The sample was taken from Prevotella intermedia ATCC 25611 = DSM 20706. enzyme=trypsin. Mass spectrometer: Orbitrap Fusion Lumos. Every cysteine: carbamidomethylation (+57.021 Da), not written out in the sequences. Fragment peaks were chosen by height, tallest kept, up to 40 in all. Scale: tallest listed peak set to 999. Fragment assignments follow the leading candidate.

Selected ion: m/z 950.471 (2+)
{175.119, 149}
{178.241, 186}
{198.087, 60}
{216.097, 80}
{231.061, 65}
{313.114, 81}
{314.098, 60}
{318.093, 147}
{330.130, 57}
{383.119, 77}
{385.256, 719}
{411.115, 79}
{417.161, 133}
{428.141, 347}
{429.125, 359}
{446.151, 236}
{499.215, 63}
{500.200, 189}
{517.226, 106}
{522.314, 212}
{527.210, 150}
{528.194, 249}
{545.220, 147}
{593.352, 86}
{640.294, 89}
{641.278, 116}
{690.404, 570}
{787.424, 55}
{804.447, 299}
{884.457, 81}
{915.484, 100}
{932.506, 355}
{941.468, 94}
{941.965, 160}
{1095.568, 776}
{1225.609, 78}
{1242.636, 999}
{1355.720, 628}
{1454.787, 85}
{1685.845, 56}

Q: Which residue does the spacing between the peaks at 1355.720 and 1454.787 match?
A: It works out to 99.067, which fits valine (V) (residue mass 99.068).

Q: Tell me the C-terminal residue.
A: The residue is arginine (R).

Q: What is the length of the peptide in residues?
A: Length: 16 residues.

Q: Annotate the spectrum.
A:
mz,ion
175.12,y1 +R
385.26,y3 +PL
522.31,y4 +H
593.35,y5 +A
690.40,y6 +P
804.45,y7 +N
932.51,y8 +Q
1095.57,y9 +Y
1242.64,y10 +F
1355.72,y11 +L
1454.79,y12 +V
216.10,b2 +QS
446.15,b4 +DD
545.22,b5 +V
787.42,y7-NH3
915.48,y8-NH3
1225.61,y10-NH3
198.09,b2-H2O
313.11,b3-H2O
314.10,b3-NH3
428.14,b4-H2O
429.13,b4-NH3
527.21,b5-H2O
528.19,b5-NH3
640.29,b6-H2O
641.28,b6-NH3
517.23,a5
941.47,prec-H2O 2+
941.97,prec-NH3 2+
231.06,DD internal
318.09,SDD internal
330.13,DDV internal
417.16,SDDV internal

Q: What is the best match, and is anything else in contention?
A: QSDDVLFYQNPAHPLR [high, 99%]

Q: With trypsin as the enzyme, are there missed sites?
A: Count: 0.

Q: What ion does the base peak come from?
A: mz=1242.636; ion=y10; description=the last 10 residues (FYQNPAHPLR), charge 1+

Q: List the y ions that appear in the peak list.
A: y1, y3, y4, y5, y6, y7, y8, y9, y10, y11 and y12.